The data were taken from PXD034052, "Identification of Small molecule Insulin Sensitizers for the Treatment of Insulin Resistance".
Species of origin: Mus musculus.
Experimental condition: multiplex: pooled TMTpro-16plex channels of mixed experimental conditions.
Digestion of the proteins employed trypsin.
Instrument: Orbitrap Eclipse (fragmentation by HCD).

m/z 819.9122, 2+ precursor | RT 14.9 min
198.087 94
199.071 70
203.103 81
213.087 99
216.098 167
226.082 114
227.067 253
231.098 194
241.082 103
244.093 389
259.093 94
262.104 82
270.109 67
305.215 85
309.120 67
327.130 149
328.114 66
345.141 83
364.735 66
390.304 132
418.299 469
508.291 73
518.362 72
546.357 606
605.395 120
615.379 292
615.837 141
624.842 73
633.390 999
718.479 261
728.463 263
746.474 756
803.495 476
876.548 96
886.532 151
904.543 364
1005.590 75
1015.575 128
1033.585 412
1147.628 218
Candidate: [+304.2071]-LQSIGTENTEEN
Match confidence: confident
Calculated monoisotopic mass: 1637.8069 Da
Share of listed intensity explained: 88%
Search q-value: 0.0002
Cleavage: one end was not made by the enzyme
Residues the ladder does not order: T9-E10, E11-N12
Fragment annotation:
198.087 94 QS-H2O internal
199.071 70 ?
203.103 81 TE-CO internal
213.087 99 TE-H2O internal
216.098 167 QS internal
226.082 114 ?
227.067 253 ?
231.098 194 TE internal
241.082 103 EE-H2O internal
244.093 389 y_2-H2O
259.093 94 EE internal
262.104 82 y_2
270.109 67 ?
305.215 85 intact tag
309.120 67 ?
327.130 149 TEN-H2O internal
328.114 66 ?
345.141 83 TEN internal
364.735 66 ?
390.304 132 a_1
418.299 469 b_1
508.291 73 ?
518.362 72 a_2
546.357 606 b_2
605.395 120 a_3
615.379 292 b_3-H2O
615.837 141 ?
624.842 73 ?
633.390 999 b_3
718.479 261 a_4
728.463 263 b_4-H2O
746.474 756 b_4
803.495 476 b_5
876.548 96 a_6
886.532 151 b_6-H2O
904.543 364 b_6
1005.590 75 a_7
1015.575 128 b_7-H2O
1033.585 412 b_7
1147.628 218 b_8